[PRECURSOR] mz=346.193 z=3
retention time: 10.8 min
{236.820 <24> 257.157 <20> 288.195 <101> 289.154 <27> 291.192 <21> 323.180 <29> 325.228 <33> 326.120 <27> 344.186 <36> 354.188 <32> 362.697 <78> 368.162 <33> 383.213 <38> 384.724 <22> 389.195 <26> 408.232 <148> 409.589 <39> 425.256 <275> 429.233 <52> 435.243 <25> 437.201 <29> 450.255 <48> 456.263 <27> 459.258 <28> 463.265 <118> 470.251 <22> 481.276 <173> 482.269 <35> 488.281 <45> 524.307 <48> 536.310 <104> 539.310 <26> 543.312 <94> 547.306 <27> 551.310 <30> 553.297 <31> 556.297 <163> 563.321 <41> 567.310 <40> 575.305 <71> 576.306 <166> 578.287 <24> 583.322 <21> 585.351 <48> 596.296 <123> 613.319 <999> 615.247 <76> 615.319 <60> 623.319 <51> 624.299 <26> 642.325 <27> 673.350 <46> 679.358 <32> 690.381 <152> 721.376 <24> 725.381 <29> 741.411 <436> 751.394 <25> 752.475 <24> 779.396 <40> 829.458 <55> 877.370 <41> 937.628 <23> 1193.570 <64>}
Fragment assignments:
  288.195 y2
  425.256 y3
  556.297 y4
  613.319 y5
  741.411 y6
  463.265 y8^2
  481.276 b5
  408.232 y3-NH3
  596.296 y5-NH3
  362.697 y6-NH3^2
  326.120 int(GMH)
Likeliest peptide: [Gln->pyro-Glu]-QAIKGMHIR
Estimated confidence: 0.99
Could also be: none in contention
Molecular formula: C45H77N15O11S
Theoretical neutral mass: 1035.5648 Da
Share of listed intensity explained: 54%
Bond coverage: 6 of 8
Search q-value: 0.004
Organism: Homo sapiens
Measured neutral mass: 1035.557 Da
Order taken from the database: A2-I3, I8-R9

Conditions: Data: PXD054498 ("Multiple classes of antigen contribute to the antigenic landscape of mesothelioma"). Sample from Homo sapiens. Conditions of this sample: material: pleural effusion cells; clinical group: epithelioid malignant pleural mesothelioma; extract: HLA class I peptides (W6/32 immunoprecipitation). The samples were not digested with a protease. Tandem mass spectra were obtained on Bruker Daltonics timsTOF series.